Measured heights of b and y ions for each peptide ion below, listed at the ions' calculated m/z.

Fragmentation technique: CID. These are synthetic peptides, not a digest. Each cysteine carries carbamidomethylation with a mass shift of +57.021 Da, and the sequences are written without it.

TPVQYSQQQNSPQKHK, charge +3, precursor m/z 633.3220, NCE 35
m/z: 199.108; Int: 3 [b2]
m/z: 206.637; Int: 1 [y3^2+]
m/z: 284.172; Int: 5 [y2]
m/z: 298.176; Int: 10 [b3]
m/z: 319.193; Int: 1 [y5^2+]
m/z: 362.709; Int: 1 [y6^2+]
m/z: 412.267; Int: 1 [y3]
m/z: 419.730; Int: 1 [y7^2+]
m/z: 426.235; Int: 9 [b4]
m/z: 547.789; Int: 2 [y9^2+]
m/z: 589.298; Int: 9 [b5]
m/z: 611.818; Int: 4 [y10^2+]
m/z: 637.378; Int: 4 [y5]
m/z: 655.334; Int: 19 [y11^2+]
m/z: 676.330; Int: 2 [b6]
m/z: 724.410; Int: 4 [y6]
m/z: 736.866; Int: 100 [y12^2+]
m/z: 800.895; Int: 41 [y13^2+]
m/z: 804.389; Int: 3 [b7]
m/z: 807.897; Int: 1 [b14^2+]
m/z: 838.453; Int: 7 [y7]
m/z: 850.429; Int: 83 [y14^2+]
m/z: 876.427; Int: 8 [b15^2+]
m/z: 898.956; Int: 9 [y15^2+]
m/z: 932.447; Int: 4 [b8]
m/z: 966.512; Int: 2 [y8]
m/z: 1060.506; Int: 2 [b9]
m/z: 1094.570; Int: 1 [y9]
m/z: 1174.549; Int: 1 [b10]
m/z: 1222.629; Int: 1 [y10]
m/z: 1261.581; Int: 3 [b11]
m/z: 1309.661; Int: 1 [y11]
m/z: 1358.634; Int: 1 [b12]
m/z: 1472.724; Int: 1 [y12]
m/z: 1486.692; Int: 1 [b13]
m/z: 1614.787; Int: 1 [b14]

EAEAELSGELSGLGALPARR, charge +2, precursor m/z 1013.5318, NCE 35
m/z: 330.130; Int: 3 [b3]
m/z: 331.220; Int: 1 [y2]
m/z: 401.167; Int: 2 [b4]
m/z: 402.257; Int: 1 [y3]
m/z: 499.299; Int: 8 [y10^2+]
m/z: 499.310; Int: 8 [y4]
m/z: 530.209; Int: 2 [b5]
m/z: 555.841; Int: 13 [y11^2+]
m/z: 612.394; Int: 3 [y5]
m/z: 620.362; Int: 2 [y12^2+]
m/z: 643.293; Int: 2 [b6]
m/z: 648.873; Int: 5 [y13^2+]
m/z: 683.431; Int: 5 [y6]
m/z: 692.389; Int: 6 [y14^2+]
m/z: 730.325; Int: 1 [b7]
m/z: 740.453; Int: 5 [y7]
m/z: 748.931; Int: 64 [y15^2+]
m/z: 787.347; Int: 3 [b8]
m/z: 813.452; Int: 4 [y16^2+]
m/z: 848.971; Int: 100 [y17^2+]
m/z: 853.537; Int: 3 [y8]
m/z: 910.558; Int: 5 [y9]
m/z: 913.492; Int: 8 [y18^2+]
m/z: 916.389; Int: 5 [b9]
m/z: 949.010; Int: 71 [y19^2+]
m/z: 997.590; Int: 6 [y10]
m/z: 1029.474; Int: 1 [b10]
m/z: 1110.674; Int: 15 [y11]
m/z: 1116.505; Int: 1 [b11]
m/z: 1173.527; Int: 1 [b12]
m/z: 1239.717; Int: 1 [y12]
m/z: 1286.611; Int: 1 [b13]
m/z: 1296.738; Int: 2 [y13]
m/z: 1343.633; Int: 1 [b14]
m/z: 1383.770; Int: 3 [y14]
m/z: 1414.670; Int: 2 [b15]
m/z: 1496.854; Int: 1 [y15]
m/z: 1527.754; Int: 1 [b16]
m/z: 1624.807; Int: 1 [b17]
m/z: 1625.897; Int: 1 [y16]
m/z: 1695.844; Int: 1 [b18]
m/z: 1696.934; Int: 1 [y17]
m/z: 1851.945; Int: 14 [b19]

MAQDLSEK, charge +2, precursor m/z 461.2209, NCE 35
m/z: 147.113; Int: 1 [y1]
m/z: 203.085; Int: 24 [b2]
m/z: 238.639; Int: 1 [y4^2+]
m/z: 276.155; Int: 2 [y2]
m/z: 296.153; Int: 1 [y5^2+]
m/z: 331.143; Int: 7 [b3]
m/z: 360.182; Int: 16 [y6^2+]
m/z: 363.187; Int: 14 [y3]
m/z: 395.701; Int: 4 [y7^2+]
m/z: 446.170; Int: 8 [b4]
m/z: 476.271; Int: 11 [y4]
m/z: 559.254; Int: 6 [b5]
m/z: 591.298; Int: 38 [y5]
m/z: 646.286; Int: 2 [b6]
m/z: 719.357; Int: 100 [y6]
m/z: 775.329; Int: 2 [b7]
m/z: 790.394; Int: 54 [y7]

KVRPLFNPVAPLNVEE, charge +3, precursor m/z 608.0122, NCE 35
m/z: 192.640; Int: 1 [b3^2+]
m/z: 228.171; Int: 1 [b2]
m/z: 241.166; Int: 2 [b4^2+]
m/z: 277.103; Int: 5 [y2]
m/z: 371.242; Int: 1 [b6^2+]
m/z: 376.171; Int: 1 [y3]
m/z: 384.272; Int: 1 [b3]
m/z: 428.264; Int: 1 [b7^2+]
m/z: 476.790; Int: 1 [b8^2+]
m/z: 481.325; Int: 1 [b4]
m/z: 490.214; Int: 1 [y4]
m/z: 526.324; Int: 5 [b9^2+]
m/z: 561.843; Int: 16 [b10^2+]
m/z: 594.409; Int: 1 [b5]
m/z: 603.298; Int: 1 [y5]
m/z: 610.369; Int: 1 [b11^2+]
m/z: 666.911; Int: 4 [b12^2+]
m/z: 700.351; Int: 4 [y6]
m/z: 723.933; Int: 19 [b13^2+]
m/z: 741.477; Int: 1 [b6]
m/z: 771.388; Int: 1 [y7]
m/z: 773.467; Int: 100 [b14^2+]
m/z: 837.988; Int: 37 [b15^2+]
m/z: 847.467; Int: 1 [y15^2+]
m/z: 855.520; Int: 1 [b7]
m/z: 870.457; Int: 1 [y8]
m/z: 952.573; Int: 1 [b8]
m/z: 967.509; Int: 1 [y9]
m/z: 1051.641; Int: 1 [b9]
m/z: 1081.552; Int: 1 [y10]
m/z: 1122.678; Int: 1 [b10]
m/z: 1228.621; Int: 1 [y11]
m/z: 1438.758; Int: 1 [y13]
m/z: 1446.858; Int: 1 [b13]
m/z: 1545.926; Int: 1 [b14]

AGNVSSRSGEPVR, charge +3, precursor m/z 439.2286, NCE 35
m/z: 129.066; Int: 2 [b2]
m/z: 137.597; Int: 1 [y2^2+]
m/z: 175.119; Int: 3 [y1]
m/z: 186.124; Int: 4 [y3^2+]
m/z: 243.109; Int: 8 [b3]
m/z: 274.187; Int: 1 [y2]
m/z: 279.156; Int: 1 [y5^2+]
m/z: 322.672; Int: 2 [y6^2+]
m/z: 336.675; Int: 1 [b7^2+]
m/z: 342.177; Int: 16 [b4]
m/z: 371.240; Int: 13 [y3]
m/z: 380.191; Int: 2 [b8^2+]
m/z: 400.722; Int: 10 [y7^2+]
m/z: 408.702; Int: 2 [b9^2+]
m/z: 429.209; Int: 10 [b5]
m/z: 444.238; Int: 4 [y8^2+]
m/z: 473.223; Int: 6 [b10^2+]
m/z: 487.754; Int: 100 [y9^2+]
m/z: 500.283; Int: 4 [y4]
m/z: 516.241; Int: 2 [b6]
m/z: 521.749; Int: 1 [b11^2+]
m/z: 537.289; Int: 16 [y10^2+]
m/z: 557.304; Int: 4 [y5]
m/z: 571.283; Int: 6 [b12^2+]
m/z: 594.310; Int: 17 [y11^2+]
m/z: 622.821; Int: 6 [y12^2+]
m/z: 644.336; Int: 3 [y6]
m/z: 672.342; Int: 1 [b7]
m/z: 759.374; Int: 1 [b8]
m/z: 800.437; Int: 1 [y7]
m/z: 816.396; Int: 1 [b9]
m/z: 887.469; Int: 1 [y8]
m/z: 945.438; Int: 1 [b10]
m/z: 1141.560; Int: 1 [b12]

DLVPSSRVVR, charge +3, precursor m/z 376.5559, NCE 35
m/z: 175.119; Int: 1 [y1]
m/z: 187.132; Int: 1 [y3^2+]
m/z: 229.118; Int: 23 [b2]
m/z: 274.187; Int: 1 [y2]
m/z: 308.698; Int: 1 [y5^2+]
m/z: 328.187; Int: 23 [b3]
m/z: 352.214; Int: 1 [y6^2+]
m/z: 400.741; Int: 100 [y7^2+]
m/z: 425.239; Int: 1 [b4]
m/z: 427.740; Int: 1 [b8^2+]
m/z: 450.275; Int: 91 [y8^2+]
m/z: 506.817; Int: 1 [y9^2+]
m/z: 512.271; Int: 1 [b5]
m/z: 529.357; Int: 1 [y4]
m/z: 899.542; Int: 1 [y8]

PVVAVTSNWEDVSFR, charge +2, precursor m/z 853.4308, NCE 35
m/z: 296.197; Int: 11 [b3]
m/z: 322.187; Int: 4 [y2]
m/z: 367.234; Int: 24 [b4]
m/z: 409.219; Int: 32 [y3]
m/z: 466.302; Int: 21 [b5]
m/z: 469.722; Int: 1 [y7^2+]
m/z: 508.288; Int: 13 [y4]
m/z: 567.350; Int: 12 [b6]
m/z: 570.259; Int: 1 [y9^2+]
m/z: 620.783; Int: 1 [y10^2+]
m/z: 623.315; Int: 18 [y5]
m/z: 654.382; Int: 5 [b7]
m/z: 670.318; Int: 10 [y11^2+]
m/z: 705.836; Int: 1 [y12^2+]
m/z: 752.357; Int: 20 [y6]
m/z: 755.370; Int: 9 [y13^2+]
m/z: 768.425; Int: 5 [b8]
m/z: 804.904; Int: 1 [y14^2+]
m/z: 938.437; Int: 24 [y7]
m/z: 954.504; Int: 8 [b9]
m/z: 1052.480; Int: 26 [y8]
m/z: 1083.547; Int: 10 [b10]
m/z: 1139.512; Int: 52 [y9]
m/z: 1198.574; Int: 11 [b11]
m/z: 1240.559; Int: 100 [y10]
m/z: 1297.642; Int: 26 [b12]
m/z: 1339.628; Int: 28 [y11]
m/z: 1384.674; Int: 5 [b13]
m/z: 1410.665; Int: 22 [y12]
m/z: 1509.733; Int: 11 [y13]
m/z: 1531.743; Int: 2 [b14]
m/z: 1608.802; Int: 1 [y14]

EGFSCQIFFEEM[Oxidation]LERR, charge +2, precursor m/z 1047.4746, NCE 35
m/z: 331.220; Int: 57 [y2]
m/z: 334.140; Int: 2 [b3]
m/z: 421.172; Int: 3 [b4]
m/z: 460.263; Int: 5 [y3]
m/z: 563.271; Int: 13 [y8^2+]
m/z: 573.347; Int: 7 [y4]
m/z: 581.202; Int: 5 [b5]
m/z: 636.806; Int: 7 [y9^2+]
m/z: 693.348; Int: 16 [y10^2+]
m/z: 709.261; Int: 13 [b6]
m/z: 720.382; Int: 62 [y5]
m/z: 757.377; Int: 21 [y11^2+]
m/z: 822.345; Int: 32 [b7]
m/z: 837.392; Int: 32 [y12^2+]
m/z: 849.425; Int: 100 [y6]
m/z: 880.908; Int: 29 [y13^2+]
m/z: 954.443; Int: 42 [y14^2+]
m/z: 960.419; Int: 27 [b15^2+]
m/z: 969.413; Int: 62 [b8]
m/z: 978.467; Int: 30 [y7]
m/z: 1116.482; Int: 21 [b9]
m/z: 1125.536; Int: 14 [y8]
m/z: 1245.525; Int: 46 [b10]
m/z: 1272.604; Int: 17 [y9]
m/z: 1374.567; Int: 38 [b11]
m/z: 1385.688; Int: 10 [y10]
m/z: 1521.603; Int: 4 [b12]
m/z: 1634.687; Int: 6 [b13]
m/z: 1760.809; Int: 1 [y13]
m/z: 1763.729; Int: 25 [b14]
m/z: 1919.830; Int: 33 [b15]